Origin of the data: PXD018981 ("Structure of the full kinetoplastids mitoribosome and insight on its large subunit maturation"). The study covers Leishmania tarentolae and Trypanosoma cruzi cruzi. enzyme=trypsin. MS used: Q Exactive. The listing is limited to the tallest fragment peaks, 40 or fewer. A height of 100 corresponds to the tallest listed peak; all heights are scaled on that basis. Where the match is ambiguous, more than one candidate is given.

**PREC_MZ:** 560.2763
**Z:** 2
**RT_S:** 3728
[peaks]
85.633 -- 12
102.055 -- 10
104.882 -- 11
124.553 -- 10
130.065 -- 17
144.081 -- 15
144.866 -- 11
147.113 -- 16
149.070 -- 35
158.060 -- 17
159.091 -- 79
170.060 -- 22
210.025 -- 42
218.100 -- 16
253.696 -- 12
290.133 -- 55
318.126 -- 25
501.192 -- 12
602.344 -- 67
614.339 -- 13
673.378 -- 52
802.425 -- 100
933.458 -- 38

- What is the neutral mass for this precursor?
  It comes to 1118.538 Da, via (m/z − 1.00728) × 2.

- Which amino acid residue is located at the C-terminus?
  Lysine, K.

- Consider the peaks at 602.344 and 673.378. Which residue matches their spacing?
  Gap: 71.034 | Match: alanine (A) | Residue mass: 71.037

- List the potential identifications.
  * WMEAPARMK (confidence 99%)

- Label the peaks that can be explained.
  147.113: y1
602.344: y5
673.378: y6
802.425: y7
933.458: y8
318.126: b2
290.133: a2
102.055: E immonium
159.091: W immonium